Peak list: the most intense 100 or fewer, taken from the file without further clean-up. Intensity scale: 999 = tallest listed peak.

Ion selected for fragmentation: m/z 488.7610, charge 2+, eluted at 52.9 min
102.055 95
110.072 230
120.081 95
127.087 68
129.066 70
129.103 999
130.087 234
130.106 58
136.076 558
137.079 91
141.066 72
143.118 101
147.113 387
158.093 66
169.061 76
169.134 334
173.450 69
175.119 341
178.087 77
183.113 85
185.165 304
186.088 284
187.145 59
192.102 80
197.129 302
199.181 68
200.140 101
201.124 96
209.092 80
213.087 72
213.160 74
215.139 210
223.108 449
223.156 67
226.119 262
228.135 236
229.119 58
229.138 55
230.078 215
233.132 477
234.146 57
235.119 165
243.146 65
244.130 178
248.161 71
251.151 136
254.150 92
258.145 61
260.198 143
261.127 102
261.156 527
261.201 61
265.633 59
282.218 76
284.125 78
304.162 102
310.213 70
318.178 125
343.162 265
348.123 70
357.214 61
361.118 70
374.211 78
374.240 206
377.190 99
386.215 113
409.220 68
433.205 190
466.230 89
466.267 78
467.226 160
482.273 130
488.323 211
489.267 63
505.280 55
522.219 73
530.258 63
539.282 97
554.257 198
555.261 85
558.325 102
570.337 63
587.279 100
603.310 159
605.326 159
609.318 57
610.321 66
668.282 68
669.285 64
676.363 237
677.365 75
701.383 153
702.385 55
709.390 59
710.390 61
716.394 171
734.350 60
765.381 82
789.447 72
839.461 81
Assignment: M(ox)LINDINK
Estimated probability: 98%
Mods: oxidation on M1
Formula: C41H73N11O14S
Monoisotopic mass: 975.5059 Da
Share of listed intensity explained: 29%
Bonds covered: 5 of 7
Species: Fusobacterium nucleatum
Stretches of unproven order: M1-L2, N4-D5
Labelled peaks: 129.103 y1-H2O, 261.156 y2, 233.132 a2, 147.113 y1, 197.129 b2-CH4SO, 130.087 y1-NH3, 374.240 y3, 244.130 y2-NH3, 716.394 y6, 603.310 y5, 261.127 b2, 539.282 b5-CH4SO, 374.211 b3, 310.213 b3-CH4SO, 243.146 y2-H2O, 357.214 y3-NH3, 130.106 y1-H2O M+1

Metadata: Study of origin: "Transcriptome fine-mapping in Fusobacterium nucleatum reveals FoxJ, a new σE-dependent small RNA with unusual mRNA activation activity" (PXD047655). Sample from Fusobacterium nucleatum subsp. nucleatum ATCC 23726. Experimental condition: strain: ATCC 23726; material: cells; genome: NZ_CP028109.1. Protease used: trypsin. Acquisition: HCD on Orbitrap Fusion.